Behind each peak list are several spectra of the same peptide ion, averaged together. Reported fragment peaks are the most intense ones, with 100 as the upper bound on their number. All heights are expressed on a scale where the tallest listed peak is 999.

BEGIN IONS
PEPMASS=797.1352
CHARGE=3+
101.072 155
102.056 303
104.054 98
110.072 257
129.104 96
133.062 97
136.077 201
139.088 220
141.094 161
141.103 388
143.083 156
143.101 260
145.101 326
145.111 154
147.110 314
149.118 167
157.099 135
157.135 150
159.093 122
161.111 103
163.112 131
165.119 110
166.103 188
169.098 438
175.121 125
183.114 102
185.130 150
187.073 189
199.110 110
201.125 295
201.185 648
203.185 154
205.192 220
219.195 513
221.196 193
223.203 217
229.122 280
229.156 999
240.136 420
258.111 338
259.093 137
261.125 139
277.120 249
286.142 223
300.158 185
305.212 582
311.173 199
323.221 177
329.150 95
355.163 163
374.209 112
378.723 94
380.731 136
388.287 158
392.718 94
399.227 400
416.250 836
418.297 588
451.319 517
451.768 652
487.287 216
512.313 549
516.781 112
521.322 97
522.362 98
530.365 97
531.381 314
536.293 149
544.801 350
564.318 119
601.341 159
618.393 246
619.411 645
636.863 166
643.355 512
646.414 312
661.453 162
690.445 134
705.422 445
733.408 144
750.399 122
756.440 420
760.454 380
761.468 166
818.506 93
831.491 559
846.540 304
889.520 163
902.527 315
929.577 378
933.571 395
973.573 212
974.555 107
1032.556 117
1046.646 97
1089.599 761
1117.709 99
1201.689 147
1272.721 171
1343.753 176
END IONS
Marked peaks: 229.156: y(2) +PL, 661.453: y(3) +K(itraq8), 846.540: y(5) +GQ, 933.571: y(6) +S, 1046.646: y(7) +I, 1117.709: y(8) +A, 418.297: b(1) +(itraq8)-L, 531.381: b(2) +L, 646.414: b(3) +D, 760.454: b(4) +N, 831.491: b(5) +A, 902.527: b(6) +A, 973.573: b(7) +A, 1201.689: b(9) +DL, 1272.721: b(10) +A, 1343.753: b(11) +A, 258.111: int. AAD, 300.158: int. ADL, 329.150: int. AAAD, 618.393: int. GQK(itraq8), 705.422: int. SGQK(itraq8), 101.072: immonium Q, 305.212: tag ion, 761.468: b(4) M+1
Candidate: (itraq8)-LLDNAAADLAAISGQK(itraq8)PL
Match probability: 0.99
Molecular formula: C92[13C]14H181N27[15N]2O32
Intensity explained: 29%
Protein's organism: Escherichia coli

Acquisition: The sample originates from Escherichia coli. The peptide ions were fragmented by HCD.